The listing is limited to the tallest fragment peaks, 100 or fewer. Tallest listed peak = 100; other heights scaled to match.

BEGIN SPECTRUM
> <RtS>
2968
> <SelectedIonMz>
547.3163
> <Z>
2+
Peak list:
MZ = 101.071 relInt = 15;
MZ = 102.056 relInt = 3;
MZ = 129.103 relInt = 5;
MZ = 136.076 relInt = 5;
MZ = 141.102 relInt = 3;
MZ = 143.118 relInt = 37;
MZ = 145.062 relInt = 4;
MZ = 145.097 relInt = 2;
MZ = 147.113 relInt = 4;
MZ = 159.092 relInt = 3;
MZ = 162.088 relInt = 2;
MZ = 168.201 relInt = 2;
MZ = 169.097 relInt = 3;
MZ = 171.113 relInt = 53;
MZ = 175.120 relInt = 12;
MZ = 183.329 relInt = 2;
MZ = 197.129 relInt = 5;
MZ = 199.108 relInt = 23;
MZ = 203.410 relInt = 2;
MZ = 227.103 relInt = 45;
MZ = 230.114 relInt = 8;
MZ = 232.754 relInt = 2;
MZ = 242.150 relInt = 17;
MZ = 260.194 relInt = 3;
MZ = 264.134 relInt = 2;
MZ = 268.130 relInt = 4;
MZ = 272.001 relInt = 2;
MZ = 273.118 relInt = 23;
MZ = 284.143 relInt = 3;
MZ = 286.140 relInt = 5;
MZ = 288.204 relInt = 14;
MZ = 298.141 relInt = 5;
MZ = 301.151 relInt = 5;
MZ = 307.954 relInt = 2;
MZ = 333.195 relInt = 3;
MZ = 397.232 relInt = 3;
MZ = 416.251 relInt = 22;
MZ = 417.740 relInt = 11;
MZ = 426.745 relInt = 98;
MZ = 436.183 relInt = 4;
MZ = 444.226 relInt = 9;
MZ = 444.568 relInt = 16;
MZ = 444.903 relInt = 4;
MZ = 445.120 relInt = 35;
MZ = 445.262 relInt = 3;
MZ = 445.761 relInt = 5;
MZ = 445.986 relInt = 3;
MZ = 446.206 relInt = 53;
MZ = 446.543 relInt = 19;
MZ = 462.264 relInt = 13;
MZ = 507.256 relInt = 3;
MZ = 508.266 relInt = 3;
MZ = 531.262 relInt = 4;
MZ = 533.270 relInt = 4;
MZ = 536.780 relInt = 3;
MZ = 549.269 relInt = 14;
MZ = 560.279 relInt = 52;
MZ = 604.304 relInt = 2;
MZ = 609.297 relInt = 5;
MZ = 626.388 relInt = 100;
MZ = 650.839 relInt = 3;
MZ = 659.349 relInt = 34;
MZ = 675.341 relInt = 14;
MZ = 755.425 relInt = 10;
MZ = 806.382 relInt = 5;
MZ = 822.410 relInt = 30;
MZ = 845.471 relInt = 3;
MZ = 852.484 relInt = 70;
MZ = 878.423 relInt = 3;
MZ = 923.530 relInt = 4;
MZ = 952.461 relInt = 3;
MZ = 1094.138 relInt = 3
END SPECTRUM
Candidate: GLAPEPLPTAK (confidence 99%)
Modified residues: none; Molecular formula: C50H84N12O15; Theoretical neutral mass: 1092.6179 Da; Matched intensity: 52%; Bond coverage: 6 of 10; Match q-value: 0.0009; Neutral mass: 1092.618 Da
Annotation: 102.056 is imm(E), 129.103 is y1-H2O, 141.102 is internal-AP-CO, 143.118 is a2, 147.113 is y1, 169.097 is internal-AP, 171.113 is b2, 199.108 is internal-PT, 227.103 is internal-PE, 242.150 is b3, 298.141 is internal-APE, 416.251 is y4, 417.740 is y8-H2O 2+, 426.745 is y8 2+, 462.264 is y9 2+, 626.388 is y6, 755.425 is y7, 852.484 is y8

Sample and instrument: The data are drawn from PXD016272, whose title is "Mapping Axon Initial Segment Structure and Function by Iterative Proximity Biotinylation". Sample from Rattus norvegicus. Biotin-treated DIV14 neurons expressing BirA* fusions; streptavidin bead capture, on-bead reduction, alkylation and trypsin digestion, C18 ZipTip cleanup; nanoLC on 15-cm EasySpray C18, 90-min gradient, Q Exactive Plus data-dependent top-10 HCD, spectral counting. Recorded for this sample: strain: Sprague-Dawley; material: primary hippocampal neurons; extract: streptavidin pull-down of biotinylated proteins. Digestion was done with trypsin. Fragmentation was carried out by HCD.